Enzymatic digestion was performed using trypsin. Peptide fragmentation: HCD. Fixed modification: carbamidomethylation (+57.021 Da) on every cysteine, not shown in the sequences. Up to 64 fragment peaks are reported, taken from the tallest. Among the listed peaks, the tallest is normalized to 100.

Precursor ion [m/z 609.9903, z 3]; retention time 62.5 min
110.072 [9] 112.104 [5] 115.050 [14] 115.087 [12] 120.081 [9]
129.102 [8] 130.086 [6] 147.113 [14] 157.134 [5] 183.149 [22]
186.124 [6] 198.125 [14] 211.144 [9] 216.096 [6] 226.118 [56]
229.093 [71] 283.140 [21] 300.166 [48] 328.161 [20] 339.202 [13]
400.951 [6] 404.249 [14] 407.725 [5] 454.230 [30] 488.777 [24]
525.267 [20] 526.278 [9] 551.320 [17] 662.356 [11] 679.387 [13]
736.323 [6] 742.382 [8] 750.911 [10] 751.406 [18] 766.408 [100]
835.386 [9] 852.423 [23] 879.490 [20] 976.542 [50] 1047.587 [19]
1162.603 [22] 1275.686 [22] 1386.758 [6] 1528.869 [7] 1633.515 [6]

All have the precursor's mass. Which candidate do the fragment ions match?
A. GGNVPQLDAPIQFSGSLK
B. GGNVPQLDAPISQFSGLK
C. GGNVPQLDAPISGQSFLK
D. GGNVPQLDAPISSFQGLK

B, i.e. GGNVPQLDAPISQFSGLK. For the b and y ions, the match counts are 14 for A, 16 for B, 14 for C and 14 for D.

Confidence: almost certain, 99%
Assigned peaks:
mz,ion
147.113,y1
404.249,y4
551.320,y5
679.387,y6
766.408,y7
879.490,y8
976.542,y9
488.777,y9²⁺
1047.587,y10
1162.603,y11
1275.686,y12
750.911,y14²⁺
115.050,b2
229.093,b3
328.161,b4
852.423,b9
129.102,y1-H2O
130.086,y1-NH3
662.356,y6-NH3
742.382,y14-NH3²⁺
835.386,b9-NH3
300.166,a4
183.149,internal PI-CO
198.125,internal PQ-CO
211.144,internal PI
216.096,internal SQ
226.118,internal PQ
339.202,internal PQL
454.230,internal PQLD
525.267,internal PQLDA
120.081,immonium F